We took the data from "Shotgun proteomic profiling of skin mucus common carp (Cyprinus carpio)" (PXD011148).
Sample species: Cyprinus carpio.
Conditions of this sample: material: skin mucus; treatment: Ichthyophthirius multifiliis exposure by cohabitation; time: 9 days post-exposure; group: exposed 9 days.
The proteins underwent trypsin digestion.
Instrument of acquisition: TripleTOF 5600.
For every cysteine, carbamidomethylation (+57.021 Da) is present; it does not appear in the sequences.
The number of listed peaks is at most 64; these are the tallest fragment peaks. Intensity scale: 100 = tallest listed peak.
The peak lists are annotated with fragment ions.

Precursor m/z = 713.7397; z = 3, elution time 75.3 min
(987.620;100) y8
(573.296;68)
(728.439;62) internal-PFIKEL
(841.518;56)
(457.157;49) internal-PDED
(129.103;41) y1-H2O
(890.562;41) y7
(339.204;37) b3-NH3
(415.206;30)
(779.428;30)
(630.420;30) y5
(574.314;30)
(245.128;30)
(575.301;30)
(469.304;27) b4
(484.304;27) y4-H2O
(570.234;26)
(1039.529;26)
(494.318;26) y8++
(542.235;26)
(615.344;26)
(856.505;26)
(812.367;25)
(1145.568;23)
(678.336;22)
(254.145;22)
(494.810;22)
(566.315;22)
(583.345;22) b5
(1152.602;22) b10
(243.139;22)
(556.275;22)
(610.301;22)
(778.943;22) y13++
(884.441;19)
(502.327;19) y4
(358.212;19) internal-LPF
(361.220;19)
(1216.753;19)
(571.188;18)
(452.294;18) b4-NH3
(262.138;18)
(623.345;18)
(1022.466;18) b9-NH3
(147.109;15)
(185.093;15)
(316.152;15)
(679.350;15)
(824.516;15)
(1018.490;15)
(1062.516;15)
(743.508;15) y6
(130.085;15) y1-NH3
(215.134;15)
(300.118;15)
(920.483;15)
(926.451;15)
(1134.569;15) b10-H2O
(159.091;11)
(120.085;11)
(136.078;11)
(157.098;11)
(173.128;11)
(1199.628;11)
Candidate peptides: {"INKLNPDEDLPFIKELIK": "good"}
Precursor error: -0.7 ppm | Share of listed intensity explained: 40% | Cleavages seen: 7 of 17